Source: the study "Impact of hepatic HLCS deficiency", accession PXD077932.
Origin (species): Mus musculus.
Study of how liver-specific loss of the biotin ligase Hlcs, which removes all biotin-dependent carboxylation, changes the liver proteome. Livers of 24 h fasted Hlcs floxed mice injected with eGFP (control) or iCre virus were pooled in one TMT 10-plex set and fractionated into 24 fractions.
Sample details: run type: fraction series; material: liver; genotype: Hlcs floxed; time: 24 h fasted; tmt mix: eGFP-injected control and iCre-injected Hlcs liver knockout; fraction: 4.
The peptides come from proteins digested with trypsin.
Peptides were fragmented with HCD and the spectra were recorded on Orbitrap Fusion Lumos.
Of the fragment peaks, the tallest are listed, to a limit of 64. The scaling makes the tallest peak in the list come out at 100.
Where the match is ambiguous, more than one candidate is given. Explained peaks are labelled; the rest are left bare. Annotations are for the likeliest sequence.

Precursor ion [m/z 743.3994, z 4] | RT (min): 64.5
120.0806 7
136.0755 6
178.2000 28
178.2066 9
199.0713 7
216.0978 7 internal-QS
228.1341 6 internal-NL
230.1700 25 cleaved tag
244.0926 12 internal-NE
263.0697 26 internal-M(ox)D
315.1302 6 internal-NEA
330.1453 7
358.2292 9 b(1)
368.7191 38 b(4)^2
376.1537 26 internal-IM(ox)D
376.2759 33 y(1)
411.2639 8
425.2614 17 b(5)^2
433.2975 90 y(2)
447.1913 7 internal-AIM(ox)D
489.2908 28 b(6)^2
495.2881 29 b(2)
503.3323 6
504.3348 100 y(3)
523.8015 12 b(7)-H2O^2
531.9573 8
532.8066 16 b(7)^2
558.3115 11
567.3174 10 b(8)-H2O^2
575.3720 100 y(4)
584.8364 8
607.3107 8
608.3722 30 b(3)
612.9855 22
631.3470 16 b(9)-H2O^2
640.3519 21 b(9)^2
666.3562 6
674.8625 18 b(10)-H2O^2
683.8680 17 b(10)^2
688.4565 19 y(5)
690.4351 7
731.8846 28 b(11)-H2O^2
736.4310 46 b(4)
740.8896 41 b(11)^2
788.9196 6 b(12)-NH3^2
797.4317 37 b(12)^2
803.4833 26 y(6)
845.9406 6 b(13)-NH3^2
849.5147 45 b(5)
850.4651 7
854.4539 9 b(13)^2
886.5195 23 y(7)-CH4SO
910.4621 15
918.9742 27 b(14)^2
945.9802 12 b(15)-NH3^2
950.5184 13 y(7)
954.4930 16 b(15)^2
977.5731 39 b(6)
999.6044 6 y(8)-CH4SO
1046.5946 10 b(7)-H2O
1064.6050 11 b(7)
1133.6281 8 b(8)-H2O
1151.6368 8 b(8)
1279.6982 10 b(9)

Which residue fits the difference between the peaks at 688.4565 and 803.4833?
They sit 115.0268 apart, and that matches aspartate (D) (residue mass 115.0269).

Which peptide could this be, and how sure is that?
(tmt)-QHLQIQSSQSNLNEAIM(ox)DLAAGK(tmt)
Certainty: 99%